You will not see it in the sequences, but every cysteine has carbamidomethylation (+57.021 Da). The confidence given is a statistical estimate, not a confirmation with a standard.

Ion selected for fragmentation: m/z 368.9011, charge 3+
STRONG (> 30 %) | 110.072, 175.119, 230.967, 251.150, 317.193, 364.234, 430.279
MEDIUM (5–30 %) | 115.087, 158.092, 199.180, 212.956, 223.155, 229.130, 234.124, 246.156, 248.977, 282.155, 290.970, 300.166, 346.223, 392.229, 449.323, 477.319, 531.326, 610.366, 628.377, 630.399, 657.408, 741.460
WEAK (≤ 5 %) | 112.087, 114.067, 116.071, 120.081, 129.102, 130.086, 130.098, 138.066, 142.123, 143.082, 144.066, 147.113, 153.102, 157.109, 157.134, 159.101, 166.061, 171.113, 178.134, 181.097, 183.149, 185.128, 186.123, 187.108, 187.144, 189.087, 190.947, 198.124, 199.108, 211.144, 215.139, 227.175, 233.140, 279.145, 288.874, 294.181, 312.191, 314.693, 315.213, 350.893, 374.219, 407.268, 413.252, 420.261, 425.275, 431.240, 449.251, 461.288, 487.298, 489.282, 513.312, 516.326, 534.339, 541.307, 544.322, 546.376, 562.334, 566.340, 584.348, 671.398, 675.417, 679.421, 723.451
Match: ILHIPTLAAR (secure, 99%)
PTMs: none | Elemental formula: C51H89N15O12 | Error: -0.0 ppm | Bond coverage: 8 of 9 | Specificity: one end was not made by the enzyme | Order not fixed by the main ion series: none
Identified fragments:
364.234: b3
317.193: y3
251.150: internal LH
175.119: y1
430.279: y4
110.072: H immonium
223.155: internal LH-CO
628.377: y6
477.319: b4
246.156: y2
610.366: y6-H2O
158.092: y1-NH3
531.326: y5
199.180: a2
229.130: y2-NH3
115.087: internal AA-CO
300.166: y3-NH3
657.408: b6-H2O
346.223: b3-H2O
449.323: a4
741.460: y7
171.113: internal PT-CO
461.288: internal LHIP
143.082: internal AA
185.128: internal LA
675.417: b6
723.451: y7-H2O
112.087: R-NH3 immonium
181.097: internal PT-H2O
157.134: internal LA-CO
294.181: internal IPT-H2O
159.101: y3++
227.175: b2
413.252: y4-NH3
312.191: internal IPT
199.108: internal PT
513.312: y5-H2O
487.298: y9-H2O++
314.693: y6++
449.251: internal HIPT
187.144: internal TL-CO
183.149: internal IP-CO
215.139: internal TL
211.144: internal IP
157.109: y1-H2O
425.275: internal IPTL

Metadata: Organisms in this study: Spodoptera frugiperda and Trichoplusia ni. Sample details: strain: Sf21; material: cells; extract: tryptic peptides, high pH reversed-phase prefractionated; method: MaxQuant Andromeda peak list, HCD FTMS. Digestion: trypsin. Peaks come from MaxQuant's processed lists, in which most multiply charged fragments are given as 1+.